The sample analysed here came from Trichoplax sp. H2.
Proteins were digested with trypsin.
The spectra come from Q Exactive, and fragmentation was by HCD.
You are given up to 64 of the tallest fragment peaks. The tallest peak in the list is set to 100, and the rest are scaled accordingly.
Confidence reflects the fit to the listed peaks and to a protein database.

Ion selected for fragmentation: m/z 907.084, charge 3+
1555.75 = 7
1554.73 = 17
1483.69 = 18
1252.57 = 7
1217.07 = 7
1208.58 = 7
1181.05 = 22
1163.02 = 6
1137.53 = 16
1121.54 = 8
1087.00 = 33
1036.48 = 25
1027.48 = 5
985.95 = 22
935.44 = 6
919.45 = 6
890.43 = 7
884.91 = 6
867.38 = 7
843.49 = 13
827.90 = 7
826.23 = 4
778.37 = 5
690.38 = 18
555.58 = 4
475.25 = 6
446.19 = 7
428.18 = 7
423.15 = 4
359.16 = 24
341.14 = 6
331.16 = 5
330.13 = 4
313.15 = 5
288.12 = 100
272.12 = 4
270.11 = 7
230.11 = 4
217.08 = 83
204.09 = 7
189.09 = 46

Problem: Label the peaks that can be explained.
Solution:
- y4, 475.25
- y6 +SK, 690.38
- y9 +GGD, 919.45
- y11 +TT, 1121.54
- y12 +S, 1208.58
- y15 +SST, 1483.69
- y16 +A, 1554.73
- y18^2+ +DV, 884.91
- y19^2+ +T, 935.44
- y20^2+ +T, 985.95
- y21^2+ +T, 1036.48
- y22^2+ +T, 1087.00
- y23^2+ +T, 1137.53
- y24^2+ +S, 1181.05
- b2 +SE, 217.08
- b3 +A, 288.12
- b4 +A, 359.16
- b5 +S, 446.19
- y21-18^2+, 1027.48
- b3-18, 270.11
- b4-18, 341.14
- b5-18, 428.18
- a2, 189.09
- a4, 331.16
- internal-AAS, 230.11
- internal-EAA, 272.12

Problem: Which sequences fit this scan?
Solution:
* SEAASTTTTTDVASSTSTTGGDSKAQEK (almost certain, 99%)

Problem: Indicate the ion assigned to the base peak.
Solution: You are looking at b3 at m/z 288.12, which corresponds to the first 3 residues (SEA), charge 1+.